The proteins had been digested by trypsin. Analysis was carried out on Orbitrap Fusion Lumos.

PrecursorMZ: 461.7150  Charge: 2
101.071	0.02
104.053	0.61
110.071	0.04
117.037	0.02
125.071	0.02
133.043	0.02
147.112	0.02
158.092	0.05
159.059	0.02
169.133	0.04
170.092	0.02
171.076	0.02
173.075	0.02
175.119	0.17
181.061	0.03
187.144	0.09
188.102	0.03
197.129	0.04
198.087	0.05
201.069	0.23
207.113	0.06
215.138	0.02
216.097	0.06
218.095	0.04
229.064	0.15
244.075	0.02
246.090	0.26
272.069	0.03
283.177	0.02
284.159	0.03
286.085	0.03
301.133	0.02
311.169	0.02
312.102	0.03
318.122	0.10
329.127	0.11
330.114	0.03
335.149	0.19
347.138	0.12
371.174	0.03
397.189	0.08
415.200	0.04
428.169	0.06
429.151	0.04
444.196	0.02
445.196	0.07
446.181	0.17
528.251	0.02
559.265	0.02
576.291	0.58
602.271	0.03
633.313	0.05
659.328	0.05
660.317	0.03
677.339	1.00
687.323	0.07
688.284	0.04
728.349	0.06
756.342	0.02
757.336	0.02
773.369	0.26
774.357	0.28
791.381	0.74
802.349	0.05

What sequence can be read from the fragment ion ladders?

For precursor m/z 461.7150 and charge 2+: neutral mass 921.415 Da.

y series, read from the C-terminus, starting from water plus a proton (19.018):
y1 175.119: +156.101 = R
y2 335.149: +160.030 = C(+57.02)
y4 576.291: +241.142 = maybe L/I + Q; order not shown
y5 677.339: +101.048 = T
y6 791.381: +114.042 = N
What is left from the last y ion to MH+: 131.04 = M

The b ions, taken from the N-terminus, build up from a proton (1.007):
b2 246.090: +245.083 = maybe M + N; order not shown
b3 347.138: +101.048 = T

What the steps support is MNT<gap 241.142>C[Carbamidomethyl]R; they leave the rest open.

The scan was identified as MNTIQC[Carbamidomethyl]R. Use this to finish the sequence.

- IQ: calculated 241.143, observed 241.142
The peptide's calculated mass is 921.416 Da.

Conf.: 0.99
Fragment annotation: {"101.07": "immonium Q", "104.05": "immonium M", "133.04": "immonium C(cam)", "158.09": "y1-NH3", "175.12": "y1", "187.14": "int. TI-CO", "188.10": "int. NT-CO", "197.13": "int. TI-H2O", "198.09": "int. NT-H2O", "215.14": "int. TI", "216.10": "int. NT", "218.10": "a2", "229.06": "b2-NH3", "246.09": "b2", "318.12": "y2-NH3", "329.13": "b3-H2O", "330.11": "b3-NH3", "335.15": "y2", "347.14": "b3", "445.20": "y3-H2O", "446.18": "y3-NH3", "559.27": "y4-NH3", "576.29": "y4", "659.33": "y5-H2O", "660.32": "y5-NH3", "677.34": "y5", "773.37": "y6-H2O", "774.36": "y6-NH3", "791.38": "y6"}